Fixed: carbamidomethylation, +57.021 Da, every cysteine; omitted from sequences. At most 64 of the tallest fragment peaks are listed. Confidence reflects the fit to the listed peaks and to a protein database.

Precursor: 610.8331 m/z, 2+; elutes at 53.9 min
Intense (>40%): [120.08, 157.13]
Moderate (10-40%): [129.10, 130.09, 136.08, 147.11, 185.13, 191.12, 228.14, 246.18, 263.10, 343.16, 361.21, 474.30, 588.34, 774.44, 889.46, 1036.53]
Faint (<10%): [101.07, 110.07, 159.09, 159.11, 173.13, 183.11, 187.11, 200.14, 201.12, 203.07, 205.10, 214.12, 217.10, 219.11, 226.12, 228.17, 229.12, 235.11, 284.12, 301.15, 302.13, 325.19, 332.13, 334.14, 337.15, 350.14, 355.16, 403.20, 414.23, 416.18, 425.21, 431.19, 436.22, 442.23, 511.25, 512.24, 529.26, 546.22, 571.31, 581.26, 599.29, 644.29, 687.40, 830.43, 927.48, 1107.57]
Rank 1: IAFDSVNLDVK
Posterior probability: 99%
Modifications: none
Precursor mass error: +5.6 ppm
Matched intensity: 83%
Backbone bonds with an ion: 10 of 10
Observed mass: 1219.652 Da
Peak labels: 120.08 is immonium F, 129.10 is y(1)-H2O, 130.09 is y(1)-NH3, 147.11 is y(1), 157.13 is a(2), 159.11 is internal-SV-CO, 185.13 is b(2), 187.11 is internal-SV, 191.12 is internal-AF-CO, 200.14 is internal-NL-CO, 201.12 is internal-LD-CO, 203.07 is internal-DS, 214.12 is internal-VN, 219.11 is internal-AF, 228.14 is internal-NL, 228.17 is y(2)-H2O, 229.12 is internal-LD, 235.11 is internal-FD-CO, 246.18 is y(2), 263.10 is internal-FD, 284.12 is internal-DSV-H2O, 301.15 is internal-SVN, 302.13 is internal-DSV, 332.13 is internal-FDS-H2O, 334.14 is internal-AFD, 343.16 is internal-NLD, 350.14 is internal-FDS, 361.21 is y(3), 414.23 is internal-SVNL, 442.23 is internal-VNLD, 474.30 is y(4), 571.31 is y(5)-NH3, 588.34 is y(5), 687.40 is y(6), 774.44 is y(7), 889.46 is y(8), 1036.53 is y(9), 1107.57 is y(10)

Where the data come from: Experimental condition: material: cell pellet. Cleavage enzyme: trypsin. Mass spectrometer: Q Exactive.